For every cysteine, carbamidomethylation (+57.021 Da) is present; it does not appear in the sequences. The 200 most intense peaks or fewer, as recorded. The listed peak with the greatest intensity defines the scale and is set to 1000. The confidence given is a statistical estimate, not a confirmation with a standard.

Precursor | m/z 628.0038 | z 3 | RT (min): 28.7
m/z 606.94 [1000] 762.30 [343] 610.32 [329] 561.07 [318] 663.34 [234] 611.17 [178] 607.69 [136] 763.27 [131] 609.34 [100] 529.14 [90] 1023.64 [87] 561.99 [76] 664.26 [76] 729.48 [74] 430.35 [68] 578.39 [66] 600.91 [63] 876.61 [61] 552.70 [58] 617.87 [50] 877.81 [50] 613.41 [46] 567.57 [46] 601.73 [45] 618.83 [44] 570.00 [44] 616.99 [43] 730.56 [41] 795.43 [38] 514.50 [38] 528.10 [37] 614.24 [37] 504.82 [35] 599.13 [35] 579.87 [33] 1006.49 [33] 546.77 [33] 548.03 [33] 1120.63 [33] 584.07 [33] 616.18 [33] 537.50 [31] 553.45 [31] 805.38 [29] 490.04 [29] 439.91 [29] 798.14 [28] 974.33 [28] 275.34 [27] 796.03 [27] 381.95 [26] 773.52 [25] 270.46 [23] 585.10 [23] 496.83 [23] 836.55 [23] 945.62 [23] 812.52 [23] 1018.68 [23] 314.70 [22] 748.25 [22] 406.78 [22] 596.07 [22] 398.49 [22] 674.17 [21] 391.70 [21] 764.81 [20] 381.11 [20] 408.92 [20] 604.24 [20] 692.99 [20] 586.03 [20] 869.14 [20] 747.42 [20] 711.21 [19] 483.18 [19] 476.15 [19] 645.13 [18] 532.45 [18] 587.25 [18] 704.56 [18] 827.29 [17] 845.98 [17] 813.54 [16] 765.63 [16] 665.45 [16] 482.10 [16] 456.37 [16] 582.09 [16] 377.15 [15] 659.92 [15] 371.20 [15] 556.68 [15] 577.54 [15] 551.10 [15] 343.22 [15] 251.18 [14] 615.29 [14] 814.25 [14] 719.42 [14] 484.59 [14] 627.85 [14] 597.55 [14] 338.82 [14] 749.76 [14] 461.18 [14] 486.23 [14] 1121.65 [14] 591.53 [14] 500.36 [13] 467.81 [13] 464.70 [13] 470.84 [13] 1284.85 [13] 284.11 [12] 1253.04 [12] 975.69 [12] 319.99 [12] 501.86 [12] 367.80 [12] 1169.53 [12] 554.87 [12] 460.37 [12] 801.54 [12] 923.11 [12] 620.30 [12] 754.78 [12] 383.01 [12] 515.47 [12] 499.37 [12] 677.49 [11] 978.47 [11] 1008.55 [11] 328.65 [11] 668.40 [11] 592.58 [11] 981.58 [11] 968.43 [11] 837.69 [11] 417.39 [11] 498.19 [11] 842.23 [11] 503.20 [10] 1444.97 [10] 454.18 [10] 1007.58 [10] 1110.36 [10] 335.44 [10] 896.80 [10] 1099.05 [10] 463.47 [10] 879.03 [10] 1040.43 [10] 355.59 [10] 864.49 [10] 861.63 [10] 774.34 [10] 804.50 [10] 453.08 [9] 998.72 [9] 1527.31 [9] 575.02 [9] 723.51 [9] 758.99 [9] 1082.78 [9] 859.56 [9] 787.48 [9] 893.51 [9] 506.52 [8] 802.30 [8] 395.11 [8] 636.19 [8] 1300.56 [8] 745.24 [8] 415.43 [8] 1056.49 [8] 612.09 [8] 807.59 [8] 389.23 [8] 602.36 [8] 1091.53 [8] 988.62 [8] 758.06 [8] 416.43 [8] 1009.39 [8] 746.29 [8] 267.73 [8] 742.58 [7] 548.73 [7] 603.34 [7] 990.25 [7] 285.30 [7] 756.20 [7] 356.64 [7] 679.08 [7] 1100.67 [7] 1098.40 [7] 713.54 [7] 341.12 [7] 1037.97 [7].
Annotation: 729.48 = y6+, 876.61 = y7+, 1023.64 = y8+, 1120.63 = y9+, 561.07 = y9++, 610.32 = y10++, 663.34 = b5+, 762.30 = b6+, 1006.49 = b8+, 664.26 = b5+ isotope, 730.56 = y6+ isotope, 763.27 = b6+ isotope, 1007.58 = b8+ isotope, 1121.65 = y9+ isotope
Likeliest peptide: LRDYDVPFM(ox)INQVKK
Probability correct: 99%
Molecular formula: C85H136N22O24S
Mass error: +4.1 ppm
Matched intensity: 27%
Bond coverage: 5 of 14
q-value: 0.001
Organism: Trypanosoma brucei
Precursor neutral mass: 1880.990 Da
Residues the ladder does not order: L1-D5, I10-K15

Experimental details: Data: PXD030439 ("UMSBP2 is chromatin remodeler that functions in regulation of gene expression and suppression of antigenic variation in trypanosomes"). Derived from Trypanosoma brucei. Sample conditions: material: cell lysate; treatment: affinity pull-down with TbUMSBP2 bait; extract: high-salt eluate, SDS-PAGE gel band, tryptic digest. Digestion of the proteins employed trypsin. Instrument used: LTQ Orbitrap. Fragmentation used: CID. The fragment scans are low resolution (about ±0.5 m/z).